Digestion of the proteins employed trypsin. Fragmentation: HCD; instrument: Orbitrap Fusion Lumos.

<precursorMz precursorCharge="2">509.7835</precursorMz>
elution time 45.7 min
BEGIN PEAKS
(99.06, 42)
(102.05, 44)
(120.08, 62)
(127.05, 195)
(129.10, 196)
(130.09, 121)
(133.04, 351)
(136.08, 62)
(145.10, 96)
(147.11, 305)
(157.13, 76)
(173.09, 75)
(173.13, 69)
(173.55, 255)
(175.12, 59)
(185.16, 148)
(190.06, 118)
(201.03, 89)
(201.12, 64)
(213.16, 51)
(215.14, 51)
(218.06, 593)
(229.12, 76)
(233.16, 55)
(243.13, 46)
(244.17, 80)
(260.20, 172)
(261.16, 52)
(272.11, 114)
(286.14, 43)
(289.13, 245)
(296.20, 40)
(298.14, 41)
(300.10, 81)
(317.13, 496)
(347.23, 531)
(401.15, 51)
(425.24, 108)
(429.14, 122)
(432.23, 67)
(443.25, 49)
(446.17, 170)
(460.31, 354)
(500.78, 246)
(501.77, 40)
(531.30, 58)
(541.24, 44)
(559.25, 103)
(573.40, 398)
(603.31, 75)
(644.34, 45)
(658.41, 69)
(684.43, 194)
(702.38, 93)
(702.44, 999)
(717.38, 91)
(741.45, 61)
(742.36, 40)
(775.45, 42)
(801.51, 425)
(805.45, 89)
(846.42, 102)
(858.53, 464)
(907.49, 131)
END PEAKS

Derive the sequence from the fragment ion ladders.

The neutral mass is 1017.552 Da for the 2+ precursor at m/z 509.7835.

y series read C-terminus first; origin at water plus a proton (19.018):
y1 147.11: +128.09 = K
y2 260.20: +113.09 = L/I
y3 347.23: +87.03 = S
y4 460.31: +113.08 = L/I
y5 573.40: +113.09 = L/I
y6 702.44: +129.04 = E
y7 801.51: +99.07 = V
y8 858.53: +57.02 = G
What remains between the final y ion and the whole peptide (MH+)? 160.03 = C(+57.02)

Stepping through the b ions from the N-terminus, beginning from a proton (1.007):
b2 218.06: +217.05 = a gap that fits C(+57.02) + G (order open)
b3 317.13: +99.07 = V
b4 446.17: +129.04 = E
b5 559.25: +113.08 = L/I

The match is the peptide C[Carbamidomethyl]GVEIISLK. Its calculated mass is 1017.553 Da. Note that the steps do not separate L from I.

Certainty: 99%
Ions assigned: 102.05: imm E | 129.10: y1-18 | 130.09: y1-17 | 133.04: a1 | 147.11: y1 | 173.13: internal-IS-28 | 190.06: a2 | 201.12: internal-IS | 215.14: internal-EI-28 | 218.06: b2 | 229.12: internal-VE | 243.13: internal-EI | 260.20: y2 | 286.14: internal-GVE | 289.13: a3 | 317.13: b3 | 347.23: y3 | 443.25: internal-EIIS | 446.17: b4 | 460.31: y4 | 500.78: parent-18^2+ | 541.24: b5-18 | 559.25: b5 | 573.40: y5 | 684.43: y6-18 | 702.44: y6 | 801.51: y7 | 858.53: y8